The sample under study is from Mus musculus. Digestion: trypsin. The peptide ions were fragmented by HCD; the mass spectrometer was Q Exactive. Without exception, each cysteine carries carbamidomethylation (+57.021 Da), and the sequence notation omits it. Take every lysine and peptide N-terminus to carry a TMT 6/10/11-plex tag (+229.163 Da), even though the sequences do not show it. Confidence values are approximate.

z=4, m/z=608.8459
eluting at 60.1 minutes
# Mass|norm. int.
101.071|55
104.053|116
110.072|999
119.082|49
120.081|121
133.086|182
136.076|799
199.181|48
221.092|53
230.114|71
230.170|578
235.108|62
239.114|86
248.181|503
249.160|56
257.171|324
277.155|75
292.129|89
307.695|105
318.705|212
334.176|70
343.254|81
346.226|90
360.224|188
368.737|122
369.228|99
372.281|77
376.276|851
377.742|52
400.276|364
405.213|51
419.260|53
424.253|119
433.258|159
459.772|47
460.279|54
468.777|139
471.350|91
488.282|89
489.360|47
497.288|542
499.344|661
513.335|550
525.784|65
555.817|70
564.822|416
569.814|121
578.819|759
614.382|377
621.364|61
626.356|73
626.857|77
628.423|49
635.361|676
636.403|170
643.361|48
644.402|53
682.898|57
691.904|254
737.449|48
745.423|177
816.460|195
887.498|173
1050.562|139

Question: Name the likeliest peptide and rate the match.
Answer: GLVHTQAGYLLYAAMTHK
Assignment confidence: 99%

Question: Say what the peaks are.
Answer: 101.071: immonium Q, 104.053: immonium M, 110.072: immonium H, 136.076: immonium Y, 221.092: GY internal, 230.114: TQ internal, 230.170: whole tag, 235.108: YA internal, 239.114: HT internal, 249.160: YL-CO internal, 257.171: y2^2, 277.155: YL internal, 292.129: AGY internal, 307.695: y3^2, 318.705: b4^2, 334.176: GYL internal, 360.224: b5-H2O^2, 369.228: b5^2, 372.281: a2, 376.276: y1, 400.276: b2, 405.213: AGYL internal, 424.253: b6-H2O^2, 433.258: b6^2, 459.772: b7-H2O^2, 468.777: b7^2, 471.350: a3, 488.282: b8-H2O^2, 497.288: b8^2, 499.344: b3, 513.335: y2, 525.784: y7^2, 569.814: b9-H2O^2, 578.819: b9^2, 614.382: y3, 626.356: b10-H2O^2, 626.857: b10-H2O^2 isotope, 635.361: b10^2, 636.403: b4, 682.898: b11-H2O^2, 691.904: b11^2, 737.449: b5, 745.423: y4, 816.460: y5, 887.498: y6, 1050.562: y7

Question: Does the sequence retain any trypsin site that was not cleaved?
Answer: None.

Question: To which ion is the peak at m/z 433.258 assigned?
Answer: The ion observed at m/z 433.258 is b6^2. It represents the first 6 residues (GLVHTQ), charge 2+.

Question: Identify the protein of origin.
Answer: Acetyl-coenzyme A synthetase 2-like, mitochondrial (Acss1, Q99NB1), residues 296 to 313.

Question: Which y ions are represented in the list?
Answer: y1, y2, y3, y4, y5, y6 and y7.